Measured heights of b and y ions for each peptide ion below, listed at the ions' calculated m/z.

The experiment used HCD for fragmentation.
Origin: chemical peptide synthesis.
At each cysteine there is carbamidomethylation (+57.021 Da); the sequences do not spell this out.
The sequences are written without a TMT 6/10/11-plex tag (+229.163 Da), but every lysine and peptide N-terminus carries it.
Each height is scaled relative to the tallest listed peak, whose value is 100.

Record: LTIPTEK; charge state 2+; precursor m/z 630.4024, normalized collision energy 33
343.254[50] [b(1)];
352.213[4] [y(4)^2];
376.276[25] [y(1)];
444.302[59] [b(2)];
505.318[7] [y(2)];
557.386[67] [b(3)];
606.366[5] [y(3)];
703.419[100] [y(4)];
755.486[1] [b(5)];
816.503[10] [y(5)];
884.529[4] [b(6)];
917.551[18] [y(6)]

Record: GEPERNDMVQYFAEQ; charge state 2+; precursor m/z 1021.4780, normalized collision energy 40
147.076[34] [y(1)];
276.119[3] [y(2)];
287.192[16] [b(1)];
347.156[2] [y(3)];
416.234[55] [b(2)];
513.287[4] [b(3)];
514.254[100] [b(7)^2];
579.774[32] [b(8)^2];
629.308[29] [b(9)^2];
642.330[17] [b(4)];
693.338[95] [b(10)^2];
774.869[26] [b(11)^2];
798.431[4] [b(5)];
848.404[9] [b(12)^2];
883.922[2] [b(13)^2];
912.474[3] [b(6)];
1027.501[28] [b(7)];
1158.541[9] [b(8)];
1257.609[10] [b(9)];
1385.668[9] [b(10)];
1548.731[2] [b(11)]

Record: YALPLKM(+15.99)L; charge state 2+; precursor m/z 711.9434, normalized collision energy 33
393.234[50] [b(1)];
464.271[67] [b(2)];
572.878[42] [b(6)^2];
577.355[100] [b(3)];
646.396[17] [b(7)^2];
846.532[42] [y(5)]

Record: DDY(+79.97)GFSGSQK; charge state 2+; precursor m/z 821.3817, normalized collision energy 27
345.197[77] [b(1)];
376.276[61] [y(1)];
460.224[100] [b(2)];
504.334[25] [y(2)];
591.366[11] [y(3)];
648.388[30] [y(4)];
703.254[14] [b(3)];
735.420[35] [y(5)];
760.275[11] [b(4)];
882.488[15] [y(6)];
907.344[23] [b(5)];
939.510[15] [y(7)];
1182.539[49] [y(8)];
1266.488[16] [b(9)];
1297.566[22] [y(9)]

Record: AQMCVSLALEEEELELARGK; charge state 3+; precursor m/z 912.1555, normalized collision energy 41
301.207[76] [b(1)];
376.276[52] [y(1)];
387.263[20] [y(5)^2];
429.266[100] [b(2)];
433.297[56] [y(2)];
508.327[23] [y(7)^2];
560.306[54] [b(3)];
572.848[8] [y(8)^2];
589.398[7] [y(3)];
637.369[12] [y(9)^2];
701.891[7] [y(10)^2];
720.337[67] [b(4)];
766.412[6] [y(11)^2];
773.519[17] [y(5)];
819.405[37] [b(5)];
822.954[7] [y(12)^2];
902.562[15] [y(6)];
906.438[51] [b(6)];
915.015[7] [y(14)^2];
1015.646[16] [y(7)];
1019.522[21] [b(7)];
1090.559[32] [b(8)];
1144.689[12] [y(8)];
1203.643[8] [b(9)];
1273.731[10] [y(9)];
1402.774[8] [y(10)];
1531.817[11] [y(11)]

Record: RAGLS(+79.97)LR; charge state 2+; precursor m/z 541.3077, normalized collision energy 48
175.119[100] [y(1)];
288.203[19] [y(2)];
314.211[3] [b(4)^2];
386.271[17] [b(1)];
457.308[3] [b(2)];
514.330[6] [b(3)];
627.414[6] [b(4)]

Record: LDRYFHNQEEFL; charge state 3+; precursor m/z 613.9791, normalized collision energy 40
132.102[35] [y(1)];
279.170[29] [y(2)];
307.695[12] [b(3)^2];
343.254[9] [b(1)];
389.226[3] [b(4)^2];
458.281[22] [b(2)];
462.761[21] [b(5)^2];
531.290[90] [b(6)^2];
588.312[100] [b(7)^2];
652.341[69] [b(8)^2];
716.862[68] [b(9)^2];
781.383[31] [b(10)^2];
924.514[9] [b(5)];
1061.573[5] [b(6)];
1175.616[5] [b(7)]